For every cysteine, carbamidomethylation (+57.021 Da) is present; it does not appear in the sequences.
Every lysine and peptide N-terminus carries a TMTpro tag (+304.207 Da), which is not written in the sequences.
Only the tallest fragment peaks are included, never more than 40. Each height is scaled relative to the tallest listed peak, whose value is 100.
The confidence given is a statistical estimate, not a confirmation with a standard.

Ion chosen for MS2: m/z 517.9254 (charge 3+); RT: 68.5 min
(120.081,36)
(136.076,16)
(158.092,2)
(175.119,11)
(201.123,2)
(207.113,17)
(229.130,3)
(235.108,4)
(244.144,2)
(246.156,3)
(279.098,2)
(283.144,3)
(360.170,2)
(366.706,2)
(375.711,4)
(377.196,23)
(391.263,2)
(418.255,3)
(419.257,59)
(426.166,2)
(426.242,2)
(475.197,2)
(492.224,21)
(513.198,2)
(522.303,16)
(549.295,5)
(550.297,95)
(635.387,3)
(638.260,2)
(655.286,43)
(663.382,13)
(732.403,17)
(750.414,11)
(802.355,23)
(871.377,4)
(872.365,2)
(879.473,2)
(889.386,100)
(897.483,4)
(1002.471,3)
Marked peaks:
m/z 175.119: y1
m/z 246.156: y2
m/z 377.196: y3
m/z 492.224: y4
m/z 655.286: y5
m/z 802.355: y6
m/z 889.386: y7
m/z 1002.471: y8
m/z 419.257: b1
m/z 550.297: b2
m/z 663.382: b3
m/z 750.414: b4
m/z 897.483: b5
m/z 158.092: y1-17
m/z 229.130: y2-17
m/z 360.170: y3-17
m/z 475.197: y4-17
m/z 638.260: y5-17
m/z 871.377: y7-18
m/z 872.365: y7-17
m/z 732.403: b4-18
m/z 879.473: b5-18
m/z 391.263: a1
m/z 522.303: a2
m/z 635.387: a3
m/z 201.123: int IS
m/z 207.113: int SF-28
m/z 235.108: int SF
m/z 279.098: int YD
m/z 426.166: int FYD
m/z 513.198: int SFYD
m/z 120.081: immonium F
m/z 136.076: immonium Y
Assignment: NMISFYDMAR
Posterior probability: 99%
Competing matches: nothing close
Monoisotopic mass: 1550.7546 Da
Mass error: -0.2 ppm
Protein: V-type proton ATPase catalytic subunit A (Atp6v1a, P50516)
Taxon: Mus musculus
Residues the ladder does not order: none

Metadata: Sample source (organism): Mus musculus. Conditions of this sample: extract: streptavidin-enriched biotinylated proteins; fraction: fraction 9. Digestion: trypsin. Fragmentation method: HCD.